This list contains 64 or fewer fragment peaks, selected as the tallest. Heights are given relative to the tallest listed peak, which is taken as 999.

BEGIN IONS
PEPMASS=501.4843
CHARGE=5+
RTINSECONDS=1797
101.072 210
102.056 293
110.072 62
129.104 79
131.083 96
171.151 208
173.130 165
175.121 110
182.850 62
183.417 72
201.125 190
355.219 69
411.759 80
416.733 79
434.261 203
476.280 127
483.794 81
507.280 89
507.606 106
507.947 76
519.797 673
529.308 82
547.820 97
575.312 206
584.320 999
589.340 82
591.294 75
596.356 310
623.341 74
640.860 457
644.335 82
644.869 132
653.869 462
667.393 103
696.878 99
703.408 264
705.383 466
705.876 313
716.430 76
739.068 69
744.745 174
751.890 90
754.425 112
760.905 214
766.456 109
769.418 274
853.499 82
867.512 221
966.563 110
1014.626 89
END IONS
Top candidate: LSATARPVAVQELESELHQLRR
P(correct): 0.99
Modifications: none
Explained intensity: 62%
Cleavages seen: 12 of 21
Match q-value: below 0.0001
Protein: Clp protease ClpC (C3Y92_06035, A0A4P6HI48)
Observed mass: 2502.385 Da
Residues whose order the peaks leave open: L1-S2, T4-A9, H18-R21
Explained peaks:
mz,ion
101.072,imm(Q)
102.056,imm(E)
110.072,imm(H)
173.130,a(2)
175.121,y(1)
201.125,b(2)
355.219,y(5)(2+)
411.759,y(6)(2+)
434.261,b(9)(2+)
476.280,y(7)(2+)
483.794,b(10)(2+)
519.797,y(8)(2+)
547.820,b(11)(2+)
575.312,y(9)-H2O(2+)
584.320,y(9)(2+)
640.860,y(10)(2+)
696.878,y(11)-NH3(2+)
705.383,y(11)(2+)
744.745,y(19)(3+)
760.905,y(12)-NH3(2+)
769.418,y(12)(2+)
867.512,b(9)
966.563,b(10)

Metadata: Recorded for this sample: material: cells; genotype: wild type; treatment: electron donor: ethanol; dose: 20 mM; medium: sulfate basal medium with cobalt and vitamin B12; time: mid-exponential phase. Cleavage enzyme: trypsin. For these measurements the instrument was Orbitrap Exploris 480 and fragmentation was done by HCD.